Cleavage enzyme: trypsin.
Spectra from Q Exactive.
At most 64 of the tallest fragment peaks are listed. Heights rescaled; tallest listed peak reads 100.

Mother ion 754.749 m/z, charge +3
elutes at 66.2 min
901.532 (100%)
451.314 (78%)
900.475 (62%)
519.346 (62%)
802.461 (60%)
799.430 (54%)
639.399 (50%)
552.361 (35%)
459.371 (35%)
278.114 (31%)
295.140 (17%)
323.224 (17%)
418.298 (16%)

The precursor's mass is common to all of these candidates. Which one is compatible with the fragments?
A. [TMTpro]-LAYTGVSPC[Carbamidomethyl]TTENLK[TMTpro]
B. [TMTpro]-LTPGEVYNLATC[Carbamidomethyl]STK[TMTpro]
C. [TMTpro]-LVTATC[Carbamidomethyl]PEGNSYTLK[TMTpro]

Answer: B, [TMTpro]-LTPGEVYNLATC[Carbamidomethyl]STK[TMTpro].

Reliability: secure, 99%
Fragment matches:
  901.532 b(6)
  451.314 y(1)
  900.475 y(5)
  519.346 b(2)
  802.461 b(5)
  799.430 y(4)
  639.399 y(3)
  552.361 y(2)
  278.114 internal YN
  418.298 b(1)